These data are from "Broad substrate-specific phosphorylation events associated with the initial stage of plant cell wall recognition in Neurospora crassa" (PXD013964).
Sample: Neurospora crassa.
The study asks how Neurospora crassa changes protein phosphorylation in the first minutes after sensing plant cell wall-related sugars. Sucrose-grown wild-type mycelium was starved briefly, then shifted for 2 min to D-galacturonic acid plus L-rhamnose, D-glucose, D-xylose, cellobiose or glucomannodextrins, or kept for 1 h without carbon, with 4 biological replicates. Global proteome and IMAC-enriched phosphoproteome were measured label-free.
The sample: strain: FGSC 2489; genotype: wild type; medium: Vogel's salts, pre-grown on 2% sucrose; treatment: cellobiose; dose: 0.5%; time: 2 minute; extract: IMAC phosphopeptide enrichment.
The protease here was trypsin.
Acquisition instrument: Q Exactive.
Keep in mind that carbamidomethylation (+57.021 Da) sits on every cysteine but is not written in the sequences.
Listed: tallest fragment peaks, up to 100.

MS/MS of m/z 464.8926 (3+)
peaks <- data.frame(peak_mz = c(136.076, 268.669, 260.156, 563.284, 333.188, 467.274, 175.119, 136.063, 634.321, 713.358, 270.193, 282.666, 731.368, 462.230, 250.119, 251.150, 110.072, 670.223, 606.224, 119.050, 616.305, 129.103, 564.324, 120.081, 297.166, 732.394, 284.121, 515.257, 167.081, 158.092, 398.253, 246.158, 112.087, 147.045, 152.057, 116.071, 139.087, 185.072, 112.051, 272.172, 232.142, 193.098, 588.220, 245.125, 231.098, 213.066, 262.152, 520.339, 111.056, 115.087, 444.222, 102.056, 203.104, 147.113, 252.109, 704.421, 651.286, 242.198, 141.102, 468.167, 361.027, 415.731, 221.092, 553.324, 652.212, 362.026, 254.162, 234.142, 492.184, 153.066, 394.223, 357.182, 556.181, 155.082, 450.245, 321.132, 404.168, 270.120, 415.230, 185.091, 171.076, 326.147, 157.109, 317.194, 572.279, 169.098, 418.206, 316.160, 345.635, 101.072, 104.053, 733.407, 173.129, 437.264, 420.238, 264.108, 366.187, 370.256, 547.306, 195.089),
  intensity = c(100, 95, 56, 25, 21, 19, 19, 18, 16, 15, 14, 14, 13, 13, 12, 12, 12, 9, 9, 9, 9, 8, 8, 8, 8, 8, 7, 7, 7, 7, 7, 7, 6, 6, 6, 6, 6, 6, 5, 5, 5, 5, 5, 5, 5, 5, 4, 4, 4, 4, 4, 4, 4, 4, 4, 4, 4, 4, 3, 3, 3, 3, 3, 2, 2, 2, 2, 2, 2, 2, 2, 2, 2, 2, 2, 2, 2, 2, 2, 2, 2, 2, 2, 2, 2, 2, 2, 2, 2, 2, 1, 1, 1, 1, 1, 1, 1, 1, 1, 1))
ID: RLQS(ph)PPATEASR
Match confidence: 0.99
Modified residues: phosphorylation on S4
Precursor mass error: +0.1 ppm
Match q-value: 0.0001
Source protein: Protein phosphatase 4 core regulatory subunit R2 (NCU00900, Q7SCV4)
Protein's organism: Neurospora crassa
Observed mass: 1391.656 Da
Identified fragments: Q immonium = 101.072 | E immonium = 102.056 | R-NH3 immonium = 112.087 | y_1-H2O+ = 157.109 | y_1-NH3+ = 158.092 | y_1+ = 175.119 | b_4-H3PO4++ = 234.142 | a_2+ = 242.198 | y_2-NH3+ = 245.125 | y_2+ = 262.152 | b_2+ = 270.193 | b_5-H3PO4++ = 282.666 | y_3-NH3+ = 316.160 | y_3+ = 333.188 | y_7-H2O++ = 357.182 | y_7++ = 366.187 | a_3+ = 370.256 | b_3+ = 398.253 | y_4-H2O+ = 444.222 | y_4+ = 462.230 | b_4-H3PO4+ = 467.274 | y_5+ = 563.284 | b_5-H3PO4+ = 564.324 | y_6-H2O+ = 616.305 | y_6+ = 634.321 | y_7-H2O+ = 713.358 | y_7+ = 731.368